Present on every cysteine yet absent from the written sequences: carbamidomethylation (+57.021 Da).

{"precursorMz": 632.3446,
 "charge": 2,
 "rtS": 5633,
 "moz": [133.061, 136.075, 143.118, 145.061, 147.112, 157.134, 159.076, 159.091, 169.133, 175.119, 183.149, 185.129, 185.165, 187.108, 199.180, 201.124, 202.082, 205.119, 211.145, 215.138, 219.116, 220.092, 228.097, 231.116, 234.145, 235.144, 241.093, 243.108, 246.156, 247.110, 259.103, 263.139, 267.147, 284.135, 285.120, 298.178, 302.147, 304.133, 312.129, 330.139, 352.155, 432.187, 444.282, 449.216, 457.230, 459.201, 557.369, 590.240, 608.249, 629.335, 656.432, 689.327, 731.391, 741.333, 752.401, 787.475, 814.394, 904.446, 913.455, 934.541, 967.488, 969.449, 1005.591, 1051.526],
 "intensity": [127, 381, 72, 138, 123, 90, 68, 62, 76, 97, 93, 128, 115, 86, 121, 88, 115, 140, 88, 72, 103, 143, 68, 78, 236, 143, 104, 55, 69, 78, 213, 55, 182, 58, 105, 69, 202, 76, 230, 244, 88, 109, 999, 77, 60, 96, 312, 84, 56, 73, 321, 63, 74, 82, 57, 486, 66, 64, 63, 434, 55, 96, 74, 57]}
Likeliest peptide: SGGGAFMVLPLSK (prob. 0.90)
Mods: none
Molecular formula: C57H94N14O16S
Precursor mass error: +4.2 ppm
Share of listed intensity explained: 56%
Cleavages seen: 10 of 12
Neutral mass: 1262.675 Da
Identified fragments:
444.282 → y4
787.475 → y7
934.541 → y8
656.432 → y6
557.369 → y5
330.139 → b5
234.145 → y2
312.129 → b5-H2O
259.103 → b4
302.147 → a5
145.061 → b2
147.112 → y1
202.082 → b3
241.093 → b4-H2O
459.201 → b6-H2O
183.149 → internal LP-CO
211.145 → internal LP
201.124 → internal LS
590.240 → b7-H2O
231.116 → internal MV
298.178 → internal PLS
608.249 → b7
243.108 → internal GGGA

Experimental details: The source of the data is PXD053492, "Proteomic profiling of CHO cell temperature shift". The analysed material came from Cricetulus griseus. Recorded for this sample: strain: CHO-K1 (monoclonal antibody producing); material: cells; medium: SFM-II; treatment: 37 °C (no shift). Protease used: trypsin. Fragmentation by HCD; spectra measured on Orbitrap Eclipse.